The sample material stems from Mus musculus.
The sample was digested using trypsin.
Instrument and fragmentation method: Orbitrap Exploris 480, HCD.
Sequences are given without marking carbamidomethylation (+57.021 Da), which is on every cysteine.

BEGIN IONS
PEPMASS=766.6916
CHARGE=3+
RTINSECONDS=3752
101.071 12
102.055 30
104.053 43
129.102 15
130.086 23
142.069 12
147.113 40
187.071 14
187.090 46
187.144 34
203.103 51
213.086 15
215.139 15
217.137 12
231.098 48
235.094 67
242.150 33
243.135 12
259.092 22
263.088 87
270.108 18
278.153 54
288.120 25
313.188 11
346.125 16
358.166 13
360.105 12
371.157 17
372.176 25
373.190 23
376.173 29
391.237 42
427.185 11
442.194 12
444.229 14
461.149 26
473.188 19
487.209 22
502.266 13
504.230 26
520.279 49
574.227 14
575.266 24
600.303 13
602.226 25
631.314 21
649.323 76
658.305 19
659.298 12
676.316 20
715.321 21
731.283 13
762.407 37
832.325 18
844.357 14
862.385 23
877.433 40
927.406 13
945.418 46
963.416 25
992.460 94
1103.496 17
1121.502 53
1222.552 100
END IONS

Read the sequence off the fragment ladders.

Since the precursor at m/z 766.6916 has charge 3+, its neutral mass is 2297.053 Da.

The y ions, taken from the C-terminus, build up from water plus a proton (19.018):
y1 147.113: +128.095 = K
y2 278.153: +131.040 = M
y3 391.237: +113.084 = L/I
y4 520.279: +129.042 = E
y5 649.323: +129.044 = E
y6 762.407: +113.084 = L/I
y7 877.433: +115.026 = D
y8 992.460: +115.027 = D
y9 1121.502: +129.042 = E
y10 1222.552: +101.050 = T
End of the y ladder to MH+: 1075.51 = residues not identified by this step

b series (read from the N-terminus; start 1.007, a proton):
b2 263.088: +262.081 = a gap (could be D + F, or D + M(+15.99), or M + M, in either order)
b3 376.173: +113.085 = L/I
b4 504.230: +128.057 = Q
b5 575.266: +71.036 = A
b6 676.316: +101.050 = T
b ion 862.385: +186.069 = a gap (could be W, or A + D, or E + G, in either order)

From b 862.385, y 1222.552 and the neutral mass: 214.13 = a gap (could be L/I + T, in either order)

Partial sequence: <gap 262.081>LQAT<gap 186.069><gap 214.13>TEDDLEELMK. L is written for L/I.

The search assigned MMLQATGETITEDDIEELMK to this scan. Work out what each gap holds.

- MM: calculated 262.081, observed 262.081
- GE: calculated 186.064, observed 186.069
- TI: calculated 214.132, observed 214.13
Peptide mass: 2297.048 Da (calculated).

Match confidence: 99%
Interpreted peaks: 101.07: Q immonium, 102.06: E immonium, 104.05: M immonium, 129.10: y(1)-H2O, 130.09: y(1)-NH3, 147.11: y(1), 187.07: internal-GE, 187.14: internal-TI-CO, 203.10: internal-ET-CO, 213.09: internal-ET-H2O, 215.14: internal-TI, 231.10: internal-ET, 235.09: a(2), 242.15: internal-LQ, 243.14: internal-IE, 259.09: internal-EE, 263.09: b(2), 270.11: internal-TGE-H2O, 278.15: y(2), 288.12: internal-TGE, 313.19: internal-LQA, 346.13: internal-TED, 358.17: b(3)-H2O, 360.11: internal-EDD, 372.18: internal-IEE, 373.19: y(6)-NH3++, 376.17: b(3), 391.24: y(3), 444.23: internal-MLQA, 461.15: internal-TEDD, 473.19: internal-EDDI, 487.21: b(4)-NH3, 502.27: y(4)-H2O, 504.23: b(4), 520.28: y(4), 575.27: b(5), 631.31: y(5)-H2O, 649.32: y(5), 658.31: b(6)-H2O, 676.32: b(6), 715.32: b(7)-H2O, 762.41: y(6), 862.39: b(8), 877.43: y(7), 945.42: b(9)-H2O, 992.46: y(8), 1103.50: y(9)-H2O, 1121.50: y(9), 1222.55: y(10)